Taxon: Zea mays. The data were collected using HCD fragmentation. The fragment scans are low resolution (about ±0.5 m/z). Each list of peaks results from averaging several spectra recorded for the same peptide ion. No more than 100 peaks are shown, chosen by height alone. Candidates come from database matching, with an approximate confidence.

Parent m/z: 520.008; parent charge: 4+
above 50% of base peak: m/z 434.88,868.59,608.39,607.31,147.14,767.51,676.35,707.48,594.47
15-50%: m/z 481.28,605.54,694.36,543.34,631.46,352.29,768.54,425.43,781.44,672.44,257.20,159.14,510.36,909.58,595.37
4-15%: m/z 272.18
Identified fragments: 147.14 y1 +K, 767.51 y6, 868.59 y7 +T, 607.31 b5, 694.36 b6 +S, 257.20 y2-H2O, 676.35 b6-H2O, 434.88 b8^2+ or y7^2+, 605.54 y10^2+ or b11^2+, 768.54 y6 isotope
Possible sequences:
* KM(+15.99)ESDSSSEVITHIEIQK | fairly confident, 90%
Modifications: oxidation on M2
Calculated monoisotopic mass: 2076.0045 Da
Matched intensity: 54%
From protein: Small ribosomal subunit protein uS3c (rps3, P06586)
Stretches of unproven order: K1-D5, S7-I11, H13-Q17